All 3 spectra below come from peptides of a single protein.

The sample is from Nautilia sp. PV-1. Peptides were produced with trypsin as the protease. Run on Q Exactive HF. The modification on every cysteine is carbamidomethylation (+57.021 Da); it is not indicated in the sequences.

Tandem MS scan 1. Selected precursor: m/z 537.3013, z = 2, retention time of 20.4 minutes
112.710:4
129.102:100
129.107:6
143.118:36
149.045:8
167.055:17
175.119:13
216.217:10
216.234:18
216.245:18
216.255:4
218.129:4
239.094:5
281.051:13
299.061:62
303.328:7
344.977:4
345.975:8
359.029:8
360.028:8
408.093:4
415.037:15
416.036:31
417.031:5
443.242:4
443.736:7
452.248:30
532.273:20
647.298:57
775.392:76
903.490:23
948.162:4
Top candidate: GIKKDEVER
Probability: 0.99
Other contenders: none close
Peak assignments:
112.710:4 [?]
129.102:100 [?]
129.107:6 [?]
143.118:36 [a2+]
149.045:8 [?]
167.055:17 [?]
175.119:13 [y1+]
216.217:10 [?]
216.234:18 [?]
216.245:18 [?]
216.255:4 [?]
218.129:4 [?]
239.094:5 [?]
281.051:13 [?]
299.061:62 [?]
303.328:7 [?]
344.977:4 [?]
345.975:8 [?]
359.029:8 [?]
360.028:8 [?]
408.093:4 [?]
415.037:15 [?]
416.036:31 [?]
417.031:5 [?]
443.242:4 [y7-H2O++]
443.736:7 [y7-NH3++]
452.248:30 [y7++]
532.273:20 [y4+]
647.298:57 [y5+]
775.392:76 [y6+]
903.490:23 [y7+]
948.162:4 [?]

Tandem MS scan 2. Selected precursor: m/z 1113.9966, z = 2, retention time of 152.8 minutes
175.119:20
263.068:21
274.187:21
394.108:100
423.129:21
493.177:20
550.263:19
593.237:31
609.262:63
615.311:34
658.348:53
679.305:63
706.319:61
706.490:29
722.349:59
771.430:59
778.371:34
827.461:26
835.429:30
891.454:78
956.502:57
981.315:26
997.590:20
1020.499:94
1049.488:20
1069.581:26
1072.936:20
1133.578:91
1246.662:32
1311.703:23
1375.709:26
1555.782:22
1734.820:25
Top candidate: M(+15.99)DMVDDEELLELVEM(+15.99)EVR
Probability: 0.90
Other contenders: MDM(+15.99)VDDEELLELVEM(+15.99)EVR - 0.05
The fragments leave the site open.
Peak assignments, taking the likeliest candidate:
175.119:20 [y1+]
263.068:21 [b2+]
274.187:21 [y2+]
394.108:100 [b3+]
423.129:21 [?]
493.177:20 [b4+]
550.263:19 [y4+]
593.237:31 [?]
609.262:63 [?]
615.311:34 [y5-CH4SO+]
658.348:53 [?]
679.305:63 [y5+]
706.319:61 [?]
706.490:29 [?]
722.349:59 [?]
771.430:59 [?]
778.371:34 [y6+]
827.461:26 [y7-CH4SO+]
835.429:30 [?]
891.454:78 [y7+]
956.502:57 [y8-CH4SO+]
981.315:26 [b8+]
997.590:20 [?]
1020.499:94 [y8+]
1049.488:20 [?]
1069.581:26 [y9-CH4SO+]
1072.936:20 [?]
1133.578:91 [y9+]
1246.662:32 [y10+]
1311.703:23 [y11-CH4SO+]
1375.709:26 [y11+]
1555.782:22 [y13-CH4SO+]
1734.820:25 [y14+]

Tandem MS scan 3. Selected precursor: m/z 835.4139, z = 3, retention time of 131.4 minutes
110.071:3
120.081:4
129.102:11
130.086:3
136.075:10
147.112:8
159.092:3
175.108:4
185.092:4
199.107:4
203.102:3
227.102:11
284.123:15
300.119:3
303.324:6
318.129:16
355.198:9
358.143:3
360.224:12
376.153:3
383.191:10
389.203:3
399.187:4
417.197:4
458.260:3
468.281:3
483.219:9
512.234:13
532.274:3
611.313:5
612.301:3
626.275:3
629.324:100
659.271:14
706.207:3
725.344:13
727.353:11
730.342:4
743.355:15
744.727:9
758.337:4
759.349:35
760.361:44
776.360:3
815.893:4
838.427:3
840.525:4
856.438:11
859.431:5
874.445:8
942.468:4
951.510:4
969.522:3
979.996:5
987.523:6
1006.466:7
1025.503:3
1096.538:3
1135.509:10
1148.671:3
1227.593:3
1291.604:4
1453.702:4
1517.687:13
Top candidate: TTDVTGSVILPEGVEM(+15.99)VMPGDNVK
Probability: 0.99
Other contenders: none close
Peak assignments:
110.071:3 [?]
120.081:4 [?]
129.102:11 [y1-H2O+]
130.086:3 [y1-NH3+]
136.075:10 [?]
147.112:8 [y1+]
159.092:3 [?]
175.108:4 [a2+]
185.092:4 [b2-H2O+]
199.107:4 [int PE-CO]
203.102:3 [b2+]
227.102:11 [int PE]
284.123:15 [int PEG]
300.119:3 [b3-H2O+]
303.324:6 [?]
318.129:16 [b3+]
355.198:9 [?]
358.143:3 [int VEM(+15.99)-H2O]
360.224:12 [y3+]
376.153:3 [int VEM(+15.99)]
383.191:10 [int PEGV]
389.203:3 [a4+]
399.187:4 [b4-H2O+]
417.197:4 [b4+]
458.260:3 [?]
468.281:3 [?]
483.219:9 [int PGDNV]
512.234:13 [int PEGVE]
532.274:3 [y5+]
611.313:5 [y6-H2O+]
612.301:3 [y6-NH3+]
626.275:3 [?]
629.324:100 [y6+]
659.271:14 [int PEGVEM(+15.99)]
706.207:3 [?]
725.344:13 [?]
727.353:11 [y14-CH4SO++]
730.342:4 [?]
743.355:15 [b8-H2O+]
744.727:9 [?]
758.337:4 [?]
759.349:35 [y14++]
760.361:44 [y7+]
776.360:3 [?]
815.893:4 [y15++]
838.427:3 [?]
840.525:4 [?]
856.438:11 [b9-H2O+]
859.431:5 [y8+]
874.445:8 [b9+]
942.468:4 [y9-CH4SO+]
951.510:4 [?]
969.522:3 [b10-H2O+]
979.996:5 [?]
987.523:6 [b10+]
1006.466:7 [y9+]
1025.503:3 [?]
1096.538:3 [?]
1135.509:10 [y10+]
1148.671:3 [?]
1227.593:3 [y12-CH4SO+]
1291.604:4 [y12+]
1453.702:4 [y14-CH4SO+]
1517.687:13 [y14+]

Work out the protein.
Elongation factor Tu (tuf, B9L7I8, Nautilia profundicola).

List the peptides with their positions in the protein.
MDMVDDEELLELVEMEVR (138-155), GIKKDEVER (286-294), TTDVTGSVILPEGVEMVMPGDNVK (340-363).

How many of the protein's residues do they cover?
Of 399 residues, they cover 51 (13%).